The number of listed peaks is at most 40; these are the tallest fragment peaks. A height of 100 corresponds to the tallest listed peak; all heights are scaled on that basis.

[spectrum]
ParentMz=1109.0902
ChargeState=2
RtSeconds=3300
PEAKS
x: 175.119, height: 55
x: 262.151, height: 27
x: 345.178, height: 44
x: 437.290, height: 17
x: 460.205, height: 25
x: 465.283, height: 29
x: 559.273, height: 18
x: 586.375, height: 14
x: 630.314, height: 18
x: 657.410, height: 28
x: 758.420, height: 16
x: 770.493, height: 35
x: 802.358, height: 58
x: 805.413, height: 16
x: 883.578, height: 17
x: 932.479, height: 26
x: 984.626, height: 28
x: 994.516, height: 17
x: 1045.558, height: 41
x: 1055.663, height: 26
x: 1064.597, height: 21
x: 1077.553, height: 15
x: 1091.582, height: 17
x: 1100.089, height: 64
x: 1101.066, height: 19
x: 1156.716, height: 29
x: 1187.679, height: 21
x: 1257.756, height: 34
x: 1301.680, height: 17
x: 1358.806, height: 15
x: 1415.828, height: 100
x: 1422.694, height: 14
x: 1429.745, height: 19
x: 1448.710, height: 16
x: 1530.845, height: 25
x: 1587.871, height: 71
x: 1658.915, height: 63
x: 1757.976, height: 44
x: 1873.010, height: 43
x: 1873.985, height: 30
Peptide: KTN(deam)DVAGDGTTTATILAQALVR [80%]
Observed mass: 2216.166 Da
Peak labels:
175.12 → y1
586.38 → y5
657.41 → y6
770.49 → y7
883.58 → y8
984.63 → y9
1055.66 → y10
1156.72 → y11
1257.76 → y12
1358.81 → y13
1415.83 → y14
1530.85 → y15
1587.87 → y16
1658.92 → y17
1757.98 → y18
1873.01 → y19
994.52 → y20^2
345.18 → b3
460.21 → b4
559.27 → b5
630.31 → b6
802.36 → b8
1100.09 → prec-18^2

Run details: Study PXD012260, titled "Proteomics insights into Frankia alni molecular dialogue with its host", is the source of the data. Sample species: Frankia alni ACN14a. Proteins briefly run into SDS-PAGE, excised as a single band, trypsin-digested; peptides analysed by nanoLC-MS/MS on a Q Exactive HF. The sample: strain: ACN14a. Protease for the digest: trypsin.